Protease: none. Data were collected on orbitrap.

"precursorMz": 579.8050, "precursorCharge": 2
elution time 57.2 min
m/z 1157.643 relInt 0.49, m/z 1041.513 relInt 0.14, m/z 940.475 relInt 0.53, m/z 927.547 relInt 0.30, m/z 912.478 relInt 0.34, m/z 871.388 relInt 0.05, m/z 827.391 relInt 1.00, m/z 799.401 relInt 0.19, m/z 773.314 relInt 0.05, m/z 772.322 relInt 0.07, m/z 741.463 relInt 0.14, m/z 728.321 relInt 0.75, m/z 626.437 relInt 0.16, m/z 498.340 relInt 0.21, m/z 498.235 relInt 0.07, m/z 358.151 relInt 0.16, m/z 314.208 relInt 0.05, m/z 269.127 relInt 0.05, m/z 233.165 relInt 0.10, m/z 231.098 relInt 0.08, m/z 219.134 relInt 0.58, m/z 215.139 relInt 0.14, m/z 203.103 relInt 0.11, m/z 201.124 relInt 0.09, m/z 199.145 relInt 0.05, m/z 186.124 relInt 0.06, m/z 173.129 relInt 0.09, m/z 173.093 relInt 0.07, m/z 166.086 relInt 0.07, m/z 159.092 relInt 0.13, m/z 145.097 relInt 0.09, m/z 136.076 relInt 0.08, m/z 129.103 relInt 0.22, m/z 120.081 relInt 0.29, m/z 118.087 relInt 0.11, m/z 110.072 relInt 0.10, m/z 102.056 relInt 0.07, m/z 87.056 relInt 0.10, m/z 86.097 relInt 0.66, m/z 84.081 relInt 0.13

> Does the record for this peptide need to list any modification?
Nope.

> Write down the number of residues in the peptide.
The peptide is 10 residues long.

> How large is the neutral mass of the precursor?
Mass (neutral) 1157.595 Da, computed as (m/z − 1.00728) × 2.

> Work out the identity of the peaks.
y1+ at 118.087 | y2+ at 219.134 | b4+ at 498.235 | b6+ at 728.321 | b7+ at 827.391 | b8+ at 940.475 | b9+ at 1041.513 | y2-H2O+ at 201.124 | y3-H2O+ at 314.208 | b2-NH3+ at 269.127 | a7+ at 799.401 | a8+ at 912.478 | int(TE-CO) at 203.103 | int(IT) at 215.139 | int(TE) at 231.098 | immonium L/I at 86.097 | immonium E at 102.056

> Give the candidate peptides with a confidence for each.
REPDTEVITV, 99%

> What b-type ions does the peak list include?
b4, b6, b7, b8 and b9.